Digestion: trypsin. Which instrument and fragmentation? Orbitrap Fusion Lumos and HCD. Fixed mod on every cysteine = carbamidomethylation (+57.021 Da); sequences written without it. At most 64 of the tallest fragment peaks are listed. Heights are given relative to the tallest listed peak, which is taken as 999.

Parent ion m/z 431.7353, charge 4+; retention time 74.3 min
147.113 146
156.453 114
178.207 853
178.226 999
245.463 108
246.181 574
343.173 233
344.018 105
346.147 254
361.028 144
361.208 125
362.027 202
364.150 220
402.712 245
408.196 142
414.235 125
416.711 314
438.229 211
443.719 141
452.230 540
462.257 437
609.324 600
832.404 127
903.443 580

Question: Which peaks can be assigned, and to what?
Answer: 147.113 = y1, 246.181 = y2, 343.173 = b6^2, 361.208 = y3, 364.150 = internal FTD, 408.196 = b7-17^2, 416.711 = b7^2, 443.719 = b8-17^2, 452.230 = b8^2, 462.257 = y4, 609.324 = y5, 832.404 = b7, 903.443 = b8

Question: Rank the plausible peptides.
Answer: KGTHFNFAIVFTDVK 0.99

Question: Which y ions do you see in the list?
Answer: y1, y2, y3, y4 and y5.

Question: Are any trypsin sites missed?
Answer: The missed-cleavage count is 1, with no cut after K1.

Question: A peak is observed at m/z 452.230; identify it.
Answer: Identity of m/z 452.230: b8^2 - the first 8 residues (KGTHFNFA), charge 2+.

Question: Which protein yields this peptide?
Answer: Histone deacetylase complex subunit SAP18 (SAP18, O00422), residues 83 to 97.